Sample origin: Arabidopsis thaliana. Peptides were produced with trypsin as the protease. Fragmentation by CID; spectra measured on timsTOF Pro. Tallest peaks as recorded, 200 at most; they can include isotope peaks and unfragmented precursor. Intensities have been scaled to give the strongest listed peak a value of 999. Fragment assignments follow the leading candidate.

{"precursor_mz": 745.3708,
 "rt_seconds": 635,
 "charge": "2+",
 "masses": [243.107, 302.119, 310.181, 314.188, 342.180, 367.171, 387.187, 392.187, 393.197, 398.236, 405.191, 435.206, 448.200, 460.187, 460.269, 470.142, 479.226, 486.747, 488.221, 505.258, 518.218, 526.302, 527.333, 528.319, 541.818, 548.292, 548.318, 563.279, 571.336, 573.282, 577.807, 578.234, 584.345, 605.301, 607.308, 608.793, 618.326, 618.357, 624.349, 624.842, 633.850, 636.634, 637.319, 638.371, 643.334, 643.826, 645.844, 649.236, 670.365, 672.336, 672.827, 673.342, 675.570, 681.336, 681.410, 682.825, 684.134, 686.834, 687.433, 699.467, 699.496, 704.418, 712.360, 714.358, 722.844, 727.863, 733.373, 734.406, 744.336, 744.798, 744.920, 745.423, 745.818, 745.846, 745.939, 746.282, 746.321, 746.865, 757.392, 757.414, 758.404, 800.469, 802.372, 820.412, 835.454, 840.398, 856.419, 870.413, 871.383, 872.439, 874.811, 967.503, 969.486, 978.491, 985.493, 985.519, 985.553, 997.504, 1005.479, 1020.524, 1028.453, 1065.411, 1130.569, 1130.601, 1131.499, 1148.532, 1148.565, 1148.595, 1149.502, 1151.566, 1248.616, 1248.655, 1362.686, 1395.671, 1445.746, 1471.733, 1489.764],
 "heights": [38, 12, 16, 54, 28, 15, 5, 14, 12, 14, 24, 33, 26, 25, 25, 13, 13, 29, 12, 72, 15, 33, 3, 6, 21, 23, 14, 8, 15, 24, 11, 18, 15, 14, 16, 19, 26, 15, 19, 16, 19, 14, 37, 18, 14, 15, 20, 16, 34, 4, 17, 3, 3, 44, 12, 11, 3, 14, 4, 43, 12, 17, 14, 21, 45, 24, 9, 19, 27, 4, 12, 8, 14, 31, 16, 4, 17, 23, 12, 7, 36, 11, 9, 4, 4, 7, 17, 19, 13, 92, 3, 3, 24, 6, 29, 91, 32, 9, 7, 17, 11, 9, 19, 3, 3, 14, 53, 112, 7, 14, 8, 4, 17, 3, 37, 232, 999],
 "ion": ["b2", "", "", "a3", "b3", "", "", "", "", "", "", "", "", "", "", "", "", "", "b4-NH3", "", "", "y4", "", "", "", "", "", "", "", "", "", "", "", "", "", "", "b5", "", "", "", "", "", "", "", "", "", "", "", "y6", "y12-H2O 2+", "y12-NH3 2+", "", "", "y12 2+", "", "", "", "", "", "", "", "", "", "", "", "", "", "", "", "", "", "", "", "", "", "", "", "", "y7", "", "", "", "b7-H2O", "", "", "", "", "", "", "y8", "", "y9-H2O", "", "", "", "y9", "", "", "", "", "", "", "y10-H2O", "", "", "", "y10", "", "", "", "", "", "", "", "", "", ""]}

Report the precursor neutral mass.
That works out to 1488.727 Da: (m/z − 1.00728) × 2.

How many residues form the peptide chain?
Peptide length = 13 residues.

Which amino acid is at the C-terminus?
Lysine (K)

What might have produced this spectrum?
(cam)-ANVYLDSSGKHNK, probability 0.85

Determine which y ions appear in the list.
y4, y6, y7, y8, y9, y10 and y12.

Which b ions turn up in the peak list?
b2, b3 and b5.

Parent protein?
ACT domain-containing protein ACR11 (ACR11, Q9FZ47), residues 127 to 139 (other genes whose proteins hold it: 1).

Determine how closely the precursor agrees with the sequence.
The calculated m/z equals 745.3733; accordingly, the error equals -3.4 ppm.